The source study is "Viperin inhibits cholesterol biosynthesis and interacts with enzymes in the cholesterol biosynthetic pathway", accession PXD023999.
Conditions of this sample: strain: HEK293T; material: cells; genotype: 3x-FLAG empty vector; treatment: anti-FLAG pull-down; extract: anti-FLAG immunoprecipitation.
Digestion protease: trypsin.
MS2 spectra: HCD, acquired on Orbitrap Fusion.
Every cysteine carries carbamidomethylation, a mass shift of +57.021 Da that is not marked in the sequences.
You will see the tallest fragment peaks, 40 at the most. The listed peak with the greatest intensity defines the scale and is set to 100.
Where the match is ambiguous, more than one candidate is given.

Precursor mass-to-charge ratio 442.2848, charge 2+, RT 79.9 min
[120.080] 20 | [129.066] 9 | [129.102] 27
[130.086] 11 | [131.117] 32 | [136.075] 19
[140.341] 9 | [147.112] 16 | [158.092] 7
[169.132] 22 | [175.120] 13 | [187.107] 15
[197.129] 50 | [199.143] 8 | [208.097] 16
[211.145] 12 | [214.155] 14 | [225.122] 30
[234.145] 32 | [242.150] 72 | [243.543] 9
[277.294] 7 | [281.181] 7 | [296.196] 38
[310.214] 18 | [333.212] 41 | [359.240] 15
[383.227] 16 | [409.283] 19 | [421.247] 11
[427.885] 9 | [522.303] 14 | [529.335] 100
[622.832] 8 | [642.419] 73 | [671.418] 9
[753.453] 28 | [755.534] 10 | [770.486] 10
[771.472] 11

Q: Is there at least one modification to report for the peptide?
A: No modifications to list.

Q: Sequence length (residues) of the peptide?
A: The peptide is 8 residues long.

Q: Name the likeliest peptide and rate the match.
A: IQLPVVSK (near certain)

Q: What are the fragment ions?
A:
| m/z | ion |
|---|---|
| 529.335 | y5 |
| 642.419 | y6 |
| 242.150 | b2 |
| 197.129 | int(PV) |
| 333.212 | y3 |
| 296.196 | int(PVV) |
| 234.145 | y2 |
| 225.122 | b2-NH3 |
| 753.453 | y7-NH3 |
| 129.102 | y1-H2O |
| 169.132 | int(PV-CO) |
| 409.283 | int(LPVV) |
| 310.214 | int(LPV) |
| 147.112 | y1 |
| 383.227 | int(PVVS) |
| 187.107 | int(VS) |
| 214.155 | a2 |
| 211.145 | int(LP) |
| 130.086 | y1-NH3 |
| 770.486 | y7 |
| 199.143 | int(VV) |

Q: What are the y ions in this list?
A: y1, y2, y3, y5, y6 and y7.

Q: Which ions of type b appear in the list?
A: b2.

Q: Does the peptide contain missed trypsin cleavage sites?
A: None.